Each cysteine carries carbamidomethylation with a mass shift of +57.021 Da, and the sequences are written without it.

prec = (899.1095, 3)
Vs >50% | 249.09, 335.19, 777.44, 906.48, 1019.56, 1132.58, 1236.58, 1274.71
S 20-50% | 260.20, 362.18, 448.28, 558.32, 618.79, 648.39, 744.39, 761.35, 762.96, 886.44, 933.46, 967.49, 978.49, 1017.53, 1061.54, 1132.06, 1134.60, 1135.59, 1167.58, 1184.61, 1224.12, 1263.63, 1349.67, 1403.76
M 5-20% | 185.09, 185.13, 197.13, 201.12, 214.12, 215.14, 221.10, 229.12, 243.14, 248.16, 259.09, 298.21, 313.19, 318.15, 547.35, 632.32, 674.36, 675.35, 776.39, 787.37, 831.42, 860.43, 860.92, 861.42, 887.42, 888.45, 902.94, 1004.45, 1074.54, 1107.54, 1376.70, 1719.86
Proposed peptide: M(+15.99)TLADDVTLDDLIMAKDDLSGADIK, probability 99%
Modifications: oxidation on M1; Calculated monoisotopic mass: 2694.2980 Da; Bonds covered: 12 of 24; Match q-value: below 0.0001; Source protein: 26S proteasome regulatory subunit 4 (PSMC1, P62191); Organism: Homo sapiens
Fragment ions: 185.09 [b2-CH4SO], 221.10 [a2], 243.14 [y5-H2O(2+)], 249.09 [b2], 260.20 [y2], 362.18 [b3], 632.32 [y12(2+)], 860.43 [y16(2+)], 933.46 [y9], 967.49 [y18(2+)], 1061.54 [y10], 1074.54 [y20(2+)], 1132.06 [y21(2+)], 1132.58 [y11], 1167.58 [y22(2+)], 1224.12 [y23(2+)], 1263.63 [y12], 1376.70 [y13], 1719.86 [y16]

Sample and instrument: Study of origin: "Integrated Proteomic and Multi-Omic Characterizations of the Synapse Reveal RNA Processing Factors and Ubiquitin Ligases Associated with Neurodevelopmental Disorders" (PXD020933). Organisms in this study: Homo sapiens and Mus musculus. Experimental condition: strain: hiPSC-derived induced neurons; material: induced neurons; time: 3 weeks; extract: postsynaptic density fraction. Enzyme: trypsin. Note that the data were acquired on Q Exactive with HCD fragmentation.